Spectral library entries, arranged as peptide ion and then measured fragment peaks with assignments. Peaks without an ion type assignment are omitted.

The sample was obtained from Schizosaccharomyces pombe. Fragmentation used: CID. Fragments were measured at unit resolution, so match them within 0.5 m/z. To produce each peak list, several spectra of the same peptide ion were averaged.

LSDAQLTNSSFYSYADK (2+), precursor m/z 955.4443
333.20 10 y3
496.30 10 y4
515.30 12 b5
583.30 37 y5
628.40 17 b6
711.40 15 b7-H2O
746.30 32 y6
825.60 8 b8-H2O
843.40 10 b8
893.40 20 y7
930.40 13 b9
946.50 12 prec-H2O++
980.40 34 y8
981.60 15 y8 M+1
1067.40 35 y9
1068.50 14 y9 M+1
1164.50 15 b11
1181.50 51 y10
1182.60 24 y10 M+1
1265.60 11 y11-NH3
1282.60 100 y11
1283.60 35 y11 M+1
1309.60 10 b12-H2O
1310.50 10 b12-NH3
1327.50 12 b12
1377.70 13 y12-H2O
1378.50 12 y12-H2O M+1
1395.60 56 y12
1414.70 8 b13
1523.70 15 y13
1524.70 10 y13 M+1
1648.60 9 b15
1763.60 8 b16
Confidence: very strong, 99%

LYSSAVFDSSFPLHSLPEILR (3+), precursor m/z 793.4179
587.90 25 y10++
621.40 9 b6
627.40 17 y5
661.40 27 y11++
704.90 7 y12++
748.60 24 y13++
806.20 12 y14++
827.50 6 y7
876.30 9 b16++
879.70 76 y15++
929.30 84 y16++
947.60 8 y8-NH3
948.40 5 y8-NH3 M+1
964.90 20 y17++
1008.40 23 y18++
1051.70 100 y19++
1057.40 6 b10
1174.80 6 y10
Confidence: very strong, 99%

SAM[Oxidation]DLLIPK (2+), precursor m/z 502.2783
226.10 13 y2-H2O
244.10 81 y2
357.30 33 y3
423.30 56 y7++
470.30 19 y4
516.20 7 b5-H2O
534.30 9 b5
583.30 8 y5
629.20 25 b6-H2O
647.20 41 b6
648.30 5 b6 M+1
698.40 20 y6
742.40 30 b7-H2O
760.30 100 b7
761.40 11 b7 M+1
845.50 29 y7
846.40 5 y7 M+1
Confidence: very strong, 99%